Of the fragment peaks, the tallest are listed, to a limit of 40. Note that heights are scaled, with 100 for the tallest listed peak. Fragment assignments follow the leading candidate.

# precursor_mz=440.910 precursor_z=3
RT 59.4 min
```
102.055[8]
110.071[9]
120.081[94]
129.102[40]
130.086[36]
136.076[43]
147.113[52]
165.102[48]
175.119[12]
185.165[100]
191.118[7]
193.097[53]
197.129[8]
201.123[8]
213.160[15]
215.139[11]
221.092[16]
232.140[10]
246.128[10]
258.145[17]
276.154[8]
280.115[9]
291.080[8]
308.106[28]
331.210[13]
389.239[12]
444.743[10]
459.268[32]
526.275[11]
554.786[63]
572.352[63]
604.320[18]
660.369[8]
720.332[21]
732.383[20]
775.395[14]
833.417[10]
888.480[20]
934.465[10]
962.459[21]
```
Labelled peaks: 147.113 y(1) +K, 276.154 y(2) +E, 389.239 y(3) +L, 660.369 y(5) +RN[+0.9840], 775.395 y(6) +D, 888.480 y(7) +L, 444.743 y(7)²⁺, 526.275 y(8)²⁺ +Y, 554.786 y(9)²⁺ +G, 604.320 y(10)²⁺ +V, 213.160 b(2) +LV, 129.102 y(1)-H2O, 130.086 y(1)-NH3, 258.145 y(2)-H2O, 185.165 a(2), 193.097 int(GY-CO), 221.092 int(GY), 102.055 immonium E, 136.076 immonium Y
Best match: LVGYLDRN[+0.9840]LEK
Confidence: 99%
PTMs: deamidation on N8
Intensity explained: 55%
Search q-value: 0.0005
From protein: Prosaposin (PSAP, P07602)
Residues: 415-425

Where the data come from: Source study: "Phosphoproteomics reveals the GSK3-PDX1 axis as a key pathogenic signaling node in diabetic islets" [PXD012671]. Species in the dataset: Homo sapiens and Mus musculus. Conditions of this sample: material: pancreatic islets. Protease: trypsin. These are HCD spectra acquired on Q Exactive.